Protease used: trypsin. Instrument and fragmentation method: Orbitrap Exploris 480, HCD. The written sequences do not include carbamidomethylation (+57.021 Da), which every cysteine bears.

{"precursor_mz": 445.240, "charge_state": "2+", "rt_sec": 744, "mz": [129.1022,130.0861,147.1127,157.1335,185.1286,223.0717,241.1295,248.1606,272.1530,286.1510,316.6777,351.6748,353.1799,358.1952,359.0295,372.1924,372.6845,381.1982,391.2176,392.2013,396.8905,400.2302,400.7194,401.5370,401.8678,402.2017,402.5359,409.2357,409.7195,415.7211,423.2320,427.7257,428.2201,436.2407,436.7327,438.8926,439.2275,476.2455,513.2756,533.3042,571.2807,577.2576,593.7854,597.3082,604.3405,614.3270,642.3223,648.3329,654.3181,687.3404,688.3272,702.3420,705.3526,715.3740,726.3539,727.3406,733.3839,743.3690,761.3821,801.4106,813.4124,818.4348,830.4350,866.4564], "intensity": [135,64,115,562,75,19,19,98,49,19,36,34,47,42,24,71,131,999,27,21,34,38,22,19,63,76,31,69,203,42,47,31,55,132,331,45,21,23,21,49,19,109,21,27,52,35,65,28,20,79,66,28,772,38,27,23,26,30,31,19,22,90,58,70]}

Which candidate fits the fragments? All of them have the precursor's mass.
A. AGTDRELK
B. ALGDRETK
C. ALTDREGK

B - ALGDRETK. Count of matched b and y ions: 5 for A, 12 for B and 8 for C.

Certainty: 99%
Annotated peaks: 129.1022: y1-H2O; 130.0861: y1-NH3; 147.1127: y1; 157.1335: a2; 185.1286: b2; 248.1606: y2; 286.1510: internal RE; 353.1799: y6++; 400.7194: y7-H2O++; 409.7195: y7++; 513.2756: b5; 533.3042: y4; 614.3270: a6; 642.3223: b6; 648.3329: y5; 687.3404: y6-H2O; 688.3272: y6-NH3; 705.3526: y6; 715.3740: a7; 743.3690: b7; 801.4106: y7-NH3; 818.4348: y7